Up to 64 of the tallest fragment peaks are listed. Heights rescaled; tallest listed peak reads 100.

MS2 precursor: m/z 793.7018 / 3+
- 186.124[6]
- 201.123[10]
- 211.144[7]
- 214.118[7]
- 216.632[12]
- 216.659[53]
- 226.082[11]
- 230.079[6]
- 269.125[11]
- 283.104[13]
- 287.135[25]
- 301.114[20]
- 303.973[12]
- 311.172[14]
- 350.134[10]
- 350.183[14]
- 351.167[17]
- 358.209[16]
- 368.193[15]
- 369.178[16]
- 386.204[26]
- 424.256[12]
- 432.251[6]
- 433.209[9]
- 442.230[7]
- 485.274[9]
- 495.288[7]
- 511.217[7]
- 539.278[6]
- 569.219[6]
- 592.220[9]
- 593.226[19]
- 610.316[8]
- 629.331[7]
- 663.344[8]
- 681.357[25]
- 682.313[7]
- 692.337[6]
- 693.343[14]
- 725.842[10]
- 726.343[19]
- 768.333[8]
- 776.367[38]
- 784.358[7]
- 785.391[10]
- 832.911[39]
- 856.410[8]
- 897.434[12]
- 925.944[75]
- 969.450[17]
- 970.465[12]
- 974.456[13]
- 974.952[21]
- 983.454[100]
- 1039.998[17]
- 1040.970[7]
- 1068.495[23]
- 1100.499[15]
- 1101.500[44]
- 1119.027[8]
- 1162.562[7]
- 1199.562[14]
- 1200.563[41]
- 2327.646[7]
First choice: ENGIN(+0.98)GELTSTDRETAEEVSAR
Confidence: fairly confident, 90%
PTMs: deamidation on N5
Molecular formula: C94H155N29O43
Monoisotopic mass: 2378.0834 Da
From protein: Microtubule-associated protein (MAP2, F1MEW3)
Location: 72-93
Taxon: Bos taurus
Ions assigned:
- 186.124[6] "?"
- 201.123[10] "?"
- 211.144[7] "?"
- 214.118[7] "?"
- 216.632[12] "y4(2+)"
- 216.659[53] "?"
- 226.082[11] "b2-18"
- 230.079[6] "?"
- 269.125[11] "?"
- 283.104[13] "b3-18"
- 287.135[25] "?"
- 301.114[20] "b3"
- 303.973[12] "?"
- 311.172[14] "?"
- 350.134[10] "?"
- 350.183[14] "?"
- 351.167[17] "?"
- 358.209[16] "?"
- 368.193[15] "?"
- 369.178[16] "?"
- 386.204[26] "?"
- 424.256[12] "?"
- 432.251[6] "y4"
- 433.209[9] "?"
- 442.230[7] "?"
- 485.274[9] "?"
- 495.288[7] "?"
- 511.217[7] "b5-18"
- 539.278[6] "?"
- 569.219[6] "b6-17"
- 592.220[9] "?"
- 593.226[19] "?"
- 610.316[8] "?"
- 629.331[7] "?"
- 663.344[8] "?"
- 681.357[25] "?"
- 682.313[7] "?"
- 692.337[6] "?"
- 693.343[14] "?"
- 725.842[10] "y13(2+)"
- 726.343[19] "?"
- 768.333[8] "?"
- 776.367[38] "y14(2+)"
- 784.358[7] "?"
- 785.391[10] "?"
- 832.911[39] "y15(2+)"
- 856.410[8] "?"
- 897.434[12] "y16(2+)"
- 925.944[75] "y17(2+)"
- 969.450[17] "?"
- 970.465[12] "?"
- 974.456[13] "y9-17"
- 974.952[21] "y18-17(2+)"
- 983.454[100] "y18(2+)"
- 1039.998[17] "y19(2+)"
- 1040.970[7] "?"
- 1068.495[23] "y20(2+)"
- 1100.499[15] "?"
- 1101.500[44] "?"
- 1119.027[8] "?"
- 1162.562[7] "?"
- 1199.562[14] "?"
- 1200.563[41] "?"
- 2327.646[7] "?"

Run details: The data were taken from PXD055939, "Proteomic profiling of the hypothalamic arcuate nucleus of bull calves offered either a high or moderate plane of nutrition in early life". Source organism: Bos taurus. Proteins were digested with trypsin. Fragmentation by HCD; spectra measured on Q Exactive HF.